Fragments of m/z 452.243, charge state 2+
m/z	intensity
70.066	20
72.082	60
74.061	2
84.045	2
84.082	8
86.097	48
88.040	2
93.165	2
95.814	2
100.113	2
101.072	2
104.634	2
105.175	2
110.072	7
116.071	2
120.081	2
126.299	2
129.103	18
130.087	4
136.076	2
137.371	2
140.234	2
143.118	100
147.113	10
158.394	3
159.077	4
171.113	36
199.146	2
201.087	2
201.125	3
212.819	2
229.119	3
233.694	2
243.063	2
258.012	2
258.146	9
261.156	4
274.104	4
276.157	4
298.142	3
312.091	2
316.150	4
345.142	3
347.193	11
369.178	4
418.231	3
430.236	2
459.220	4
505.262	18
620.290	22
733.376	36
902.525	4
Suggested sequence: AVLDSAAEK
Est. probability: 0.99
PTMs: none | Chemical formula: C38H66N10O15 | Calculated monoisotopic mass: 902.4709 Da | Intensity explained: 83% | Protein match: Glutamate receptor 2 (GRIA2, P42262) | Position in protein: 163-171 | Taxon: Homo sapiens | Precursor neutral mass: 902.471 Da | Order not fixed by the main ion series: A1-V2
Assigned peaks: 72.08: imm(V), 84.05: imm(E-H2O), 84.08: imm(K-NH3), 86.10: imm(L/I), 88.04: imm(D), 129.10: y1-H2O, 130.09: y1-NH3, 143.12: a2, 147.11: y1, 159.08: SA internal, 171.11: b2, 201.09: AE internal, 201.13: LD-CO internal, 229.12: LD internal, 258.15: y2-H2O, 274.10: DSA internal, 276.16: y2, 298.14: LDS-H2O internal, 316.15: LDS internal, 345.14: DSAA internal, 347.19: y3, 418.23: y4, 505.26: y5, 620.29: y6, 733.38: y7

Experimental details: Sample origin: Homo sapiens. Experimental condition: material: ovarian tumor tissue; clinical group: high-grade serous ovarian carcinoma; extract: MHC class I immunoprecipitated peptides (W6/32). No enzymatic digestion preceded the measurement of these peptides. The instrument in this experiment was Q Exactive HF.